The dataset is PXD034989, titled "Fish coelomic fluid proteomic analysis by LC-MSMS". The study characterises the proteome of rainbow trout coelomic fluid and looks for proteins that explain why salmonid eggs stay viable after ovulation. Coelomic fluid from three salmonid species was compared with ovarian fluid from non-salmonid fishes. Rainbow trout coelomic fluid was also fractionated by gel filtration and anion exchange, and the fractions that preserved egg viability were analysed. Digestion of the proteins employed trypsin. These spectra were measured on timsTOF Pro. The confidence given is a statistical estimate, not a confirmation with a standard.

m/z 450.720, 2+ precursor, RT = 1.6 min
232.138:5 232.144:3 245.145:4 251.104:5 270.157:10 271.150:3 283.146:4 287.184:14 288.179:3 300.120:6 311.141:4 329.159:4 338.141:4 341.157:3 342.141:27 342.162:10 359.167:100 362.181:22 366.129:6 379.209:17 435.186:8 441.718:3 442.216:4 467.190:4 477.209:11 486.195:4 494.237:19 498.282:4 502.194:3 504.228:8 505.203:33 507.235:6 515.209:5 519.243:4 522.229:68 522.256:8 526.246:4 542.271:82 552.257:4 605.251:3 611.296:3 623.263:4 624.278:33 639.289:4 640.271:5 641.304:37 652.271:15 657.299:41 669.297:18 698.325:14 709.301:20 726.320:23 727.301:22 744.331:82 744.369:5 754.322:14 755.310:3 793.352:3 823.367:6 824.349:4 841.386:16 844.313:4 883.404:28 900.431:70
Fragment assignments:
* 232.138 = y2 +GR
* 379.209 = y3 +F
* 542.271 = y4 +Y
* 657.299 = y5 +D
* 744.331 = y6 +S
* 359.167 = b3 +RSD
* 522.229 = b4 +Y
* 669.297 = b5 +F
* 726.320 = b6 +G
* 362.181 = y3-NH3
* 639.289 = y5-H2O
* 640.271 = y5-NH3
* 727.301 = y6-NH3
* 341.157 = b3-H2O
* 342.141 = b3-NH3
* 505.203 = b4-NH3
* 652.271 = b5-NH3
* 494.237 = a4
* 641.304 = a5
* 698.325 = a6
* 441.718 = precursor-H2O++
* 900.431 = precursor
* 283.146 = YF-CO internal
* 311.141 = YF internal
* 366.129 = SDY internal
Putative IDs: {"RSDYFGR": "high"}
Modified residues: none
Calculated monoisotopic mass: 899.4250 Da
Matched intensity: 72%
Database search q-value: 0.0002
Protein: trypsin (cfd, A0A8D0A004)
Location: 184-190
Precursor neutral mass: 899.425 Da
Order not fixed by the main ion series: none